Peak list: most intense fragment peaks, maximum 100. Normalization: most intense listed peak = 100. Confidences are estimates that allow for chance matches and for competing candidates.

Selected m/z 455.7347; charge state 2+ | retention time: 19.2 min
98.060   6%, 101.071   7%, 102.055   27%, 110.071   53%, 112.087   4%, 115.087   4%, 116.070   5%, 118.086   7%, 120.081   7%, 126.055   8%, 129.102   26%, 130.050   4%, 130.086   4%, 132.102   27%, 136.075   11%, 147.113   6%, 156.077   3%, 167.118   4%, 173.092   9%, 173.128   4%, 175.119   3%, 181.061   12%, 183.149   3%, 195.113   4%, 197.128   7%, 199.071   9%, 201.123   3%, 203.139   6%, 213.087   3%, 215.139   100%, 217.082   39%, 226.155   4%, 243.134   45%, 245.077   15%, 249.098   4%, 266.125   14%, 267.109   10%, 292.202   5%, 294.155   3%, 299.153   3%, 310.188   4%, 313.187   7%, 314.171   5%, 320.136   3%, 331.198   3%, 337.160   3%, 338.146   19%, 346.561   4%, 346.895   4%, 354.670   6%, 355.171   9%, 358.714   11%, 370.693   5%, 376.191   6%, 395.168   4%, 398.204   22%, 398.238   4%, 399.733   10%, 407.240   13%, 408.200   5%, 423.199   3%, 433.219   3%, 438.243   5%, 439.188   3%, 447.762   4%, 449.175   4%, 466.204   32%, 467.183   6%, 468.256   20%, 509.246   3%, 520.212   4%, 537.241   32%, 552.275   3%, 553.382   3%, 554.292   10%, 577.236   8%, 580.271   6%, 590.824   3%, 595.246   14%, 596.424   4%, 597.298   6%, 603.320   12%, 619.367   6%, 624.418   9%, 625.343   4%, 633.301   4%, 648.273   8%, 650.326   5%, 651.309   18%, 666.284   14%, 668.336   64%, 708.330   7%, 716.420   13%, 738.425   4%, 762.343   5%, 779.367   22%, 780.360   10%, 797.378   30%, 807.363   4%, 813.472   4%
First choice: ELAEHQAI
Estimated confidence: moderate
Lower-ranked matches: LEAEHQAI, very low
Measured neutral mass: 909.455 Da
Fragment ions for the leading candidate: 132.102 [y(1)], 203.139 [y(2)], 331.198 [y(3)], 468.256 [y(4)], 597.298 [y(5)], 299.153 [y(5)++], 668.336 [y(6)], 243.134 [b(2)], 314.171 [b(3)], 580.271 [b(5)], 708.330 [b(6)], 354.670 [b(6)++], 779.367 [b(7)], 313.187 [y(3)-H2O], 650.326 [y(6)-H2O], 651.309 [y(6)-NH3], 762.343 [b(7)-NH3], 102.055 [a(1)], 215.139 [a(2)], 552.275 [a(5)], 320.136 [int(AEH-H2O)], 337.160 [int(HQA)], 338.146 [int(AEH)], 395.168 [int(EHQ)], 466.204 [int(AEHQ)], 101.071 [imm. Q], 110.071 [imm. H]

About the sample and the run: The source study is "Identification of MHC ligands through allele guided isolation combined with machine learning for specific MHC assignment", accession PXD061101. Sample origin: Homo sapiens. Experimental condition: strain: LP-1; material: cell line MHC class I immunopeptides; extract: 20% acetonitrile C18 elution. Which protease was used? None; the peptides were measured undigested. How were the spectra acquired? On Q Exactive, using HCD.